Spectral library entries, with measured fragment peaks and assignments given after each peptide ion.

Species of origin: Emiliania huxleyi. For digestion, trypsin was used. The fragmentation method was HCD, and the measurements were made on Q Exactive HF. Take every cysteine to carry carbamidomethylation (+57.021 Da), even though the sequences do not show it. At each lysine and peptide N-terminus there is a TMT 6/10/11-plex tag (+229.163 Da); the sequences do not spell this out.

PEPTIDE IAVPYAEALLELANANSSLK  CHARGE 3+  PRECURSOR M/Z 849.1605
102.06 7 E immonium
120.08 4
136.08 4 Y immonium
141.07 2
155.08 3
157.13 5 int AL-CO
169.10 2
173.09 5 int AE-CO
183.15 4
184.06 5
185.13 3 int AL
186.09 5 int AN
186.15 2
188.16 3
197.13 2 int VP
199.18 10 int LL-CO
201.09 40 int AE
215.14 6 int LE-CO
227.18 4 int LL
229.17 2
230.17 33 intact tag
233.13 8 int PY-CO
243.13 14 int LE
248.18 3
257.12 2 int ANA
261.12 10 int PY
262.12 2
263.14 7
272.12 6 int AEA
305.71 46
315.26 4 a1
329.24 4
332.16 11 int PYA
343.25 8 b1
359.25 2 y1-NH3
364.15 2 int YAE
373.25 3
375.27 3
376.28 52 y1
387.24 22
414.29 27 b2
422.26 3
422.76 61
433.21 5
433.30 5
461.20 28 int PYAE
485.37 3 a3
487.28 38
489.36 16 y2
512.36 4
513.36 100 b3
522.80 23
532.24 3 int PYAEA
576.39 13 y3
579.34 4
663.42 7 y4
760.44 2 y5-NH3
773.48 37 b5
777.47 8 y5
844.51 16 b6
962.55 6 y7
973.56 8 b7
1033.58 3 y8
1044.60 11 b8
Match probability: 99%

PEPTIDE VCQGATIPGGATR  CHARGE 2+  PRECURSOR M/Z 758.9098
100.10 2
116.07 2
147.08 2
155.08 3
158.09 4 y1-NH3
173.15 11
175.12 12 y1
175.16 2
176.16 7
186.15 8
188.16 11
212.10 7 int PGG
229.17 5
230.17 100 intact tag
247.20 3
248.18 4
255.15 5
273.21 5
283.14 5 int PGGA
301.24 13 a1
329.24 13 b1
358.23 2
366.18 3
376.28 14
381.23 4
398.26 2
407.21 3
408.27 2
450.26 2
458.28 2
459.31 8
461.27 2 a2
473.33 9
477.32 3
489.27 4 b2
498.27 3
506.30 2
522.24 5
524.26 3
541.27 4 y6-NH3
542.35 2
558.30 11 y6
587.43 4
617.33 3 b3
623.29 4
645.38 2
651.28 3
674.35 4 b4
702.40 5
703.42 9
712.38 3
726.38 5
727.38 5 b5-H2O
745.39 4 b5
815.54 8
818.44 2 a6
828.42 3 b6-H2O
846.43 7 b6
900.49 4 y10
930.51 4
941.51 2 b7-H2O
959.52 4 b7
1188.58 3 y12
1359.68 2
Match probability: 99%

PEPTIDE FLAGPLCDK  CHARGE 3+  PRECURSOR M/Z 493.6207
102.06 4
110.07 5
116.02 4
120.08 14 F immonium
133.04 15 C(cam) immonium
136.08 4
144.07 4
155.08 4 int GP
157.13 3
158.09 3
171.02 2
171.09 17
172.06 8
173.15 6
175.12 9
176.16 6
183.15 12 int PL-CO
185.06 2
186.15 5
188.16 6
201.12 2
211.14 3 int PL
215.10 2
229.17 4
230.06 3
230.17 100 intact tag
243.10 15
244.14 3
245.18 3
247.20 4
248.18 37
273.21 4
281.18 3
288.20 2
313.24 3
314.13 11
315.26 3
317.20 3
329.24 4
331.22 2
343.25 7
349.24 8 a1
359.25 3 y1-NH3
365.24 2
375.27 4
376.28 81 y1
377.24 24 b1
386.26 2
393.23 6
400.28 4
462.33 6 a2
473.33 5
475.34 11
489.36 8
490.32 26 b2
491.30 19 y2
560.40 6
561.36 24 b3
601.34 3
605.31 3
617.38 4
618.38 80 b4
651.33 18 y3
815.44 3
Match probability: 99%

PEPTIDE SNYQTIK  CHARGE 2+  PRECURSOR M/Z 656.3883
100.10 2
115.09 2
116.07 3
120.08 2
136.08 4 Y immonium
154.06 2
157.11 3
158.09 4
173.15 10
175.12 12
175.16 2
176.16 7
183.15 2
186.15 9
188.16 9
229.17 4
230.17 100 intact tag
247.20 2
248.18 9
252.10 2
268.14 2
273.21 3
285.17 2
286.15 6
287.19 4
289.21 6 a1
301.24 4
303.18 24
317.20 10 b1
329.24 4
330.23 2
331.25 2
345.20 3
375.27 2
376.28 50 y1
401.24 2
403.25 3 a2
428.23 3
431.25 8 b2
444.27 6
458.26 2
489.36 7 y2
491.30 2
531.30 3
545.29 5
566.31 8 a3
590.41 7 y3
594.31 6 b3
611.34 3
630.38 2
647.88 2 parent-NH3^2
654.37 2
667.36 2
694.37 2 a4
722.37 6 b4
805.40 2 b5-H2O
823.42 6 b5
881.53 2 y5
918.49 2 b6-H2O
936.47 3
936.51 2
1009.47 2
1154.65 2
1156.66 3
Match probability: 99%

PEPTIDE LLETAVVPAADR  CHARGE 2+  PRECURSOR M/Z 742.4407
102.06 2 E immonium
110.07 11
112.09 3 R-NH3 immonium
115.09 4
116.07 4
120.08 5
136.08 10
141.10 5 int PA-CO
155.08 3
158.09 7 y1-NH3
169.10 7 int PA
173.15 6
175.12 40 y1
175.16 3
176.16 6
186.15 8
188.16 9
212.10 3
213.09 2
229.16 2
229.17 6
229.19 2
230.17 100 intact tag
240.13 5 int PAA
248.18 8
273.21 4
301.21 3
301.24 3
315.26 21 a1
329.24 2
331.22 2
343.25 31 b1
355.16 6 int PAAD
376.28 15
393.23 2
400.28 3
428.34 3 a2
447.31 7
456.34 12 b2
457.30 2
464.27 5
469.24 3
512.25 5 y5-NH3
529.27 7 y5
557.39 2 a3
560.40 2
572.33 2
577.36 5
585.38 9 b3
628.34 3 y6
631.43 3
668.42 3 b4-H2O
686.43 8 b4
727.41 2 y7
739.46 3 b5-H2O
740.42 2
757.47 13 b5
798.45 2 y8
856.54 12 b6
899.50 7 y9
955.60 5 b7
1028.54 4 y10
1141.62 4 y11
1329.75 2
Match probability: 99%

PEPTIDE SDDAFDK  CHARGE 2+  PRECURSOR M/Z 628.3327
110.07 2
115.09 4
120.08 5 F immonium
136.08 9
143.08 3
157.10 3
158.09 6
172.07 6
173.15 9
175.12 15
175.16 3
176.16 6
186.15 10
188.16 9
190.10 2
199.11 10
226.12 5
229.17 4
230.17 100 intact tag
233.13 4
242.15 3
248.18 12
273.12 2
273.21 3
287.19 10
289.21 3 a1
299.17 4
301.21 4
301.24 4
309.16 2
317.20 5 b1
329.24 4
330.23 3
331.22 3
344.21 2
358.23 4
376.28 39 y1
393.23 5
416.23 3
432.23 10 b2
445.28 3
447.31 3
457.30 3
473.26 11
473.27 3
473.33 4
489.36 3
491.30 3 y2
522.28 6
534.25 3
534.34 2
544.31 4
546.31 2
547.26 19 b3
596.38 3
609.31 3
618.29 4 b4
658.35 8
709.41 5 y4
724.34 16
782.46 2
795.37 5
878.41 3
880.39 6 b6
Match probability: 99%